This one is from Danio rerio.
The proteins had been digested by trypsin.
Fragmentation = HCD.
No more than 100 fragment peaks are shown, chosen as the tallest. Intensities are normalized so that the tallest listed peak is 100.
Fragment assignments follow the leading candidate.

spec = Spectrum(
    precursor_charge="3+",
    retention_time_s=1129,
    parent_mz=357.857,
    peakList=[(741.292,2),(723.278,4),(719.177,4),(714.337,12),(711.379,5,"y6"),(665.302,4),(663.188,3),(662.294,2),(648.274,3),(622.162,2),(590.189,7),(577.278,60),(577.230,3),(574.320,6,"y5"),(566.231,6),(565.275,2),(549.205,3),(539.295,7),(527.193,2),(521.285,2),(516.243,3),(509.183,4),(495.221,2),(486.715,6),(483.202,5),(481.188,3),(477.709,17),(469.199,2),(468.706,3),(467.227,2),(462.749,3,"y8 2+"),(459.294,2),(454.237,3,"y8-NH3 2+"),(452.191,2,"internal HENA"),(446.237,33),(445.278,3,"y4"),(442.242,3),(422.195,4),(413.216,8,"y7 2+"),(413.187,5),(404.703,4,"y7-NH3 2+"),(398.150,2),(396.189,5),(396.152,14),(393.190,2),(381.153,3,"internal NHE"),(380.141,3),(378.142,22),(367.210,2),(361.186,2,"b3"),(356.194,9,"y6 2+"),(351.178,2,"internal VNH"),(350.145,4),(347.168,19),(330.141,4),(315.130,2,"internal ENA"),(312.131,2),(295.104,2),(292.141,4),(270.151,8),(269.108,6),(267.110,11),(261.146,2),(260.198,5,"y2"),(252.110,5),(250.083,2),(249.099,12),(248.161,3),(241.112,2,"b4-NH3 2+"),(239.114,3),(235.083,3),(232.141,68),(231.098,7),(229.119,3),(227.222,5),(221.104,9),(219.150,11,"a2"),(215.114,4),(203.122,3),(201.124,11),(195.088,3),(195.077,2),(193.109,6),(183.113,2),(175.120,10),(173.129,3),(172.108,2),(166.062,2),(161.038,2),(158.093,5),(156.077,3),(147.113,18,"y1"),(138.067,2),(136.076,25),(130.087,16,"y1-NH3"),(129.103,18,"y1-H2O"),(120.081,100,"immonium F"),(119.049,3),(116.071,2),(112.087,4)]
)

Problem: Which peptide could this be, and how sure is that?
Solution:
#1 FVNHENALK (0.99)
Probable second peptide in the scan: VEEHMVDGR/3 at m/z 357.84, with y1 175.120, b2 229.119, y2 232.141, y3 347.168, y4 446.237, b4 495.221, y5 577.278, y6 714.337